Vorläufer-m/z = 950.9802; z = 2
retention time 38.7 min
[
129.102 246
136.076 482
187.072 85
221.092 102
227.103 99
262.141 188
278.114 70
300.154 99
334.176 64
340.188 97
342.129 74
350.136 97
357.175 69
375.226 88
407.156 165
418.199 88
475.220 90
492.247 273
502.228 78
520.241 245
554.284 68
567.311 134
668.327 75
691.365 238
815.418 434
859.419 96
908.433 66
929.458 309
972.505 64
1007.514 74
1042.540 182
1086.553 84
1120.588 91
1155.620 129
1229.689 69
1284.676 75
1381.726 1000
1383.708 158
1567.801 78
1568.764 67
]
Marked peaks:
mz,ion
136.076,imm Y
187.072,GE internal
221.092,GY internal
227.103,EP internal
262.141,y2
278.114,GYG internal
334.176,b3
340.188,PEL internal
342.129,PDE internal
350.136,YGE internal
375.226,y3
407.156,GYGE internal
492.247,a5
502.228,b5-18
520.241,b5
554.284,PDEVL internal
567.311,PELLN internal
691.365,y12^2
815.418,y7
859.419,b8
929.458,y8
972.505,b9
1042.540,y9
1086.553,b10
1155.620,y10
1284.676,y11
1381.726,y12
1567.801,y14
Proposed peptide: LGYGEPELLNPDEVLKD - secure, 99%
PTMs: none; Formula: C85H133N19O30; Calculated mass: 1899.9466 Da; Precursor mass error: -0.4 ppm; Bond coverage: 9 of 16; Organism: Cellulophaga lytica; Neutral mass: 1899.946 Da; Order not fixed by the main ion series: L1-Y3, G4-E5, P11-V14, K16-D17

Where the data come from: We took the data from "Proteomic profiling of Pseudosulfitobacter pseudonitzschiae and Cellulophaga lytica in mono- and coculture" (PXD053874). Species in the dataset: Cellulophaga lytica and Pseudosulfitobacter pseudonitzschiae. Conditions of this sample: material: cells from agar colonies; medium: RMAR agar (1.2% agar). Digest: trypsin. MS2 spectra: HCD, acquired on Orbitrap Exploris 480.